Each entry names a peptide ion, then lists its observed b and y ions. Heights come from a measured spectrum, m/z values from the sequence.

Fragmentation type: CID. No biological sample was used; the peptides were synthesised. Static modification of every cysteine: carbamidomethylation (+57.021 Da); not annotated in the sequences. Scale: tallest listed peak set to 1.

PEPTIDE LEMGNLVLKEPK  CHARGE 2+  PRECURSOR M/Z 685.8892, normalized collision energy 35
243.134, 0.082 <b2>
244.166, 0.221 <y2>
357.231, 0.011 <y6^2+>
373.208, 0.072 <y3>
374.174, 0.019 <b3>
431.196, 0.005 <b4>
499.306, 0.079 <y9^2+>
499.789, 0.079 <b9^2+>
501.303, 0.112 <y4>
545.239, 0.020 <b5>
564.826, 1.000 <y10^2+>
612.836, 0.029 <b11^2+>
614.387, 0.236 <y5>
629.347, 0.166 <y11^2+>
658.323, 0.077 <b6>
713.456, 0.220 <y6>
757.391, 0.046 <b7>
826.540, 0.096 <y7>
870.475, 0.057 <b8>
940.583, 0.073 <y8>
997.604, 0.217 <y9>
998.570, 0.145 <b9>
1127.613, 0.451 <b10>
1128.645, 0.462 <y10>
1224.666, 0.015 <b11>
1257.687, 0.007 <y11>

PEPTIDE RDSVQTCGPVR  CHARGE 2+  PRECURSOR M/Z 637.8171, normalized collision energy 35
272.135, 0.374 <b2>
274.187, 0.022 <y2>
344.175, 0.015 <b6^2+>
345.174, 0.009 <y6^2+>
359.167, 0.083 <b3>
371.240, 0.083 <y3>
409.203, 0.009 <y7^2+>
424.190, 0.011 <b7^2+>
428.262, 0.244 <y4>
458.236, 0.172 <b4>
501.227, 0.036 <b9^2+>
502.253, 0.051 <y9^2+>
550.761, 0.022 <b10^2+>
586.294, 0.429 <b5>
588.292, 0.199 <y5>
687.342, 0.205 <b6>
689.340, 0.253 <y6>
817.398, 0.167 <y7>
847.373, 0.315 <b7>
904.394, 0.562 <b8>
916.467, 0.143 <y8>
1001.447, 0.040 <b9>
1003.499, 1.000 <y9>
1100.515, 0.778 <b10>
1118.526, 0.519 <y10>

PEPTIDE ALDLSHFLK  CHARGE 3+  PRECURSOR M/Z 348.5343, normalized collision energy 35
130.602, 0.008 <y2^2+>
147.113, 0.016 <y1>
185.128, 0.457 <b2>
204.136, 0.001 <y3^2+>
260.197, 0.009 <y2>
272.666, 0.009 <y4^2+>
300.155, 0.043 <b3>
316.182, 0.071 <y5^2+>
319.169, 0.010 <b6^2+>
372.724, 0.235 <y6^2+>
407.265, 0.023 <y3>
413.239, 0.010 <b4>
430.237, 1.000 <y7^2+>
449.245, 0.004 <b8^2+>
486.779, 0.658 <y8^2+>
500.271, 0.001 <b5>
544.324, 0.015 <y4>
631.356, 0.100 <y5>
637.330, 0.001 <b6>
744.440, 0.004 <y6>
784.399, 0.001 <b7>
859.467, 0.001 <y7>

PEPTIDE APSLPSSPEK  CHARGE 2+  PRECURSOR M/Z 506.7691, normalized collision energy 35
147.113, 0.005 <y1>
169.097, 0.041 <b2>
256.129, 0.045 <b3>
274.140, 0.001 <y5^2+>
276.155, 0.002 <y2>
322.666, 0.251 <y6^2+>
369.213, 0.233 <b4>
373.208, 0.028 <y3>
379.208, 0.004 <y7^2+>
422.724, 0.009 <y8^2+>
460.240, 0.010 <y4>
466.266, 0.009 <b5>
471.251, 0.453 <y9^2+>
547.272, 0.030 <y5>
553.298, 0.009 <b6>
640.330, 0.013 <b7>
644.325, 1.000 <y6>
737.383, 0.004 <b8>
757.409, 0.072 <y7>
844.441, 0.289 <y8>
866.425, 0.038 <b9>
941.494, 0.009 <y9>

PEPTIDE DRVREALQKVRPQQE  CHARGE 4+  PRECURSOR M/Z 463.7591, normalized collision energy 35
148.060, 0.064 <y1>
176.440, 0.001 <b4^3+>
186.106, 0.001 <b3^2+>
243.133, 0.004 <b6^3+>
264.156, 0.015 <b4^2+>
272.135, 0.013 <b2>
276.119, 0.019 <y2>
295.503, 0.002 <y7^3+>
323.514, 0.010 <b8^3+>
328.677, 0.029 <b5^2+>
364.196, 0.031 <b6^2+>
366.212, 0.017 <b9^3+>
371.204, 0.015 <b3>
375.884, 0.004 <y9^3+>
378.704, 0.009 <y6^2+>
399.235, 0.469 <b10^3+>
399.563, 0.469 <y10^3+>
420.738, 0.161 <b7^2+>
442.577, 0.021 <y11^3+>
442.751, 0.021 <y7^2+>
451.269, 0.630 <b11^3+>
483.620, 0.035 <b12^3+>
484.767, 0.177 <b8^2+>
494.611, 0.040 <y12^3+>
501.230, 0.055 <y4>
506.780, 0.010 <y8^2+>
526.306, 1.000 <b13^3+>
548.815, 0.307 <b9^2+>
563.322, 0.117 <y9^2+>
579.667, 0.018 <y14^3+>
598.841, 0.027 <y10^2+>
656.347, 0.002 <b5>
657.331, 0.042 <y5>
663.362, 0.008 <y11^2+>
676.399, 0.004 <b11^2+>
727.385, 0.005 <b6>
741.413, 0.007 <y12^2+>
756.400, 0.032 <y6>
788.955, 0.005 <b13^2+>
790.947, 0.002 <y13^2+>
840.469, 0.002 <b7>
884.495, 0.002 <y7>
968.527, 0.001 <b8>

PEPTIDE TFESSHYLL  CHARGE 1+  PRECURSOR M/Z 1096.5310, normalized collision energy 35
378.166, 0.008 <b3>
408.249, 0.002 <y3>
465.198, 0.002 <b4>
545.308, 0.061 <y4>
552.230, 0.008 <b5>
632.340, 0.028 <y5>
689.289, 0.185 <b6>
719.372, 0.051 <y6>
848.415, 0.034 <y7>
852.352, 0.899 <b7>
965.436, 1.000 <b8>
995.483, 0.007 <y8>